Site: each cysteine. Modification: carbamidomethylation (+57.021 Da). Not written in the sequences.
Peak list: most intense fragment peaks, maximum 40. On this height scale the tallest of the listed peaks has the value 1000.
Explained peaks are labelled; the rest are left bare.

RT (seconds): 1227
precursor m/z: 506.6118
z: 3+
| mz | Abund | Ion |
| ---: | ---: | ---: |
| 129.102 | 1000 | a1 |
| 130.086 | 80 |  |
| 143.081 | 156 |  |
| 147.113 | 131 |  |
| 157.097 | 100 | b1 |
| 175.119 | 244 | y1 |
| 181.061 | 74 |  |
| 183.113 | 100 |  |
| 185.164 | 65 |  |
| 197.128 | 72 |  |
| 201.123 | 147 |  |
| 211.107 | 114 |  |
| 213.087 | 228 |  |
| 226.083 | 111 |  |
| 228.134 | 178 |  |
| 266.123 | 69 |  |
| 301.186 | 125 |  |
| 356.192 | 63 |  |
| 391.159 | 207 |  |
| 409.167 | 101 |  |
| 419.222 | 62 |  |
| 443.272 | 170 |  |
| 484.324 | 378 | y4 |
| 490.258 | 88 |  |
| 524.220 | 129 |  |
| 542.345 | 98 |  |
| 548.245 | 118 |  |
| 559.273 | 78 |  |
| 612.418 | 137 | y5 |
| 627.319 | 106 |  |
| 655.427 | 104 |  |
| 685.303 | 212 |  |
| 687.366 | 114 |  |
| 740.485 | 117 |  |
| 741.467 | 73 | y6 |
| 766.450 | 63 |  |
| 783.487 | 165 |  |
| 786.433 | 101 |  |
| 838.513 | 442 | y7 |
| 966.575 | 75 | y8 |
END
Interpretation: [Carbamyl]-LGNSHQPEKPLVR
Estimated confidence: probable, 85%
Calculated mass: 1516.8110 Da
Precursor error: +1.7 ppm
Matched intensity: 40%
Cleavages seen: 7 of 12
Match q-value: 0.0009
Protein match: Double-strand break repair protein MRE11 (MRE11, P49959)
Organism: Homo sapiens
Neutral mass: 1516.814 Da
Stretches of unproven order: G2-H5, P10-V12

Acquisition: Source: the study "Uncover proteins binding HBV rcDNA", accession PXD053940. The biological source of the sample is Homo sapiens. Sample conditions: strain: HepG2-NTCP-K7; material: cell extract; time: 5 min; extract: streptavidin bead pull-down, urea elution. Digestion of the proteins employed trypsin. Instrument and fragmentation method: Orbitrap Exploris 480, HCD.